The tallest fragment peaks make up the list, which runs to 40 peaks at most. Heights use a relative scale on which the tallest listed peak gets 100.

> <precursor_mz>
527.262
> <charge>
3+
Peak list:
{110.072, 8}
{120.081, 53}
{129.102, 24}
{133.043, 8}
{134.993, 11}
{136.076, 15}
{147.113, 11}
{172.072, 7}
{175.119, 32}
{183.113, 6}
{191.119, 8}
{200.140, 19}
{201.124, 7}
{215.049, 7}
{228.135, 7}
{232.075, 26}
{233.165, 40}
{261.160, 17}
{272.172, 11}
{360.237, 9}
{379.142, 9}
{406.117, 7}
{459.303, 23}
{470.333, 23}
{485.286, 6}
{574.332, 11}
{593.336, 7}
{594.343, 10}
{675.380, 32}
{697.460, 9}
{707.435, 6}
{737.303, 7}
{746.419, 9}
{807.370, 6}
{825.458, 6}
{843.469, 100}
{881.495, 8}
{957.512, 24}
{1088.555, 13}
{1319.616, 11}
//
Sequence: IFAC(cam)MNPATDVGKR
ID confidence: 99%
Calculated mass: 1578.7647 Da; Explained intensity: 66%; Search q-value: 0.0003; Protein: Midasin (MDN1, Q12019); Species: Saccharomyces cerevisiae; Observed mass: 1578.764 Da; Order taken from the database: I1-F2, A3-C4, G12-K13
Assigned peaks: [(175.119, "y1 +R"), (360.237, "y3 +GK"), (459.303, "y4 +V"), (574.332, "y5 +D"), (675.380, "y6 +T"), (746.419, "y7 +A"), (843.469, "y8 +P"), (957.512, "y9 +N"), (1088.555, "y10 +M"), (1319.616, "y12 +AC(cam)"), (261.160, "b2 +IF"), (737.303, "b6"), (825.458, "y8-18"), (233.165, "a2"), (232.075, "AC(cam) internal"), (379.142, "FAC(cam) internal"), (120.081, "imm. F"), (133.043, "imm. C(cam)")]

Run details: Species in the dataset: Chlamydomonas reinhardtii and Saccharomyces cerevisiae. Sample conditions: material: cell lysate; medium: full medium with 2% glucose; extract: GFP-Trap co-immunoprecipitation, on-bead tryptic digest. The protein sample was treated with trypsin for digestion. The instrument was Q Exactive HF. Fragment peaks have been charge-reduced to 1+ wherever their charge could be determined.